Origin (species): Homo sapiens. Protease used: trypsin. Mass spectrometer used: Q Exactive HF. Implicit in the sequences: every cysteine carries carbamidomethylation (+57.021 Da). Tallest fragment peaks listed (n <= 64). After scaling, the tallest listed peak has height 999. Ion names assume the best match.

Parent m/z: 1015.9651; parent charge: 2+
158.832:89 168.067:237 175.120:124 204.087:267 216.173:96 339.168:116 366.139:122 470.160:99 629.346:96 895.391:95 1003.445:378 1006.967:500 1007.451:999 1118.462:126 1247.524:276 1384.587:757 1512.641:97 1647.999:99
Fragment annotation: 175.120 -> y1, 1003.445 -> y9, 1118.462 -> y10, 1247.524 -> y11, 1384.587 -> y12, 1512.641 -> y13, 895.391 -> y15++, 339.168 -> b3-NH3, 629.346 -> b5-H2O, 1006.967 -> precursor-H2O++, 1007.451 -> precursor-NH3++
Candidates: {"QLNYKHQ(deam)DGSYSTFGER": 0.90}
PTMs: deamidation on Q7; Calculated monoisotopic mass: 2029.9130 Da; Precursor mass error: +1.3 ppm; Explained intensity: 78%; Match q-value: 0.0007; From protein: Pregnancy zone protein (PZP, P20742); Residues: 1021-1037; Measured neutral mass: 2029.916 Da; Order not fixed by the main ion series: Q1-L2, N3-Y4, G9-E16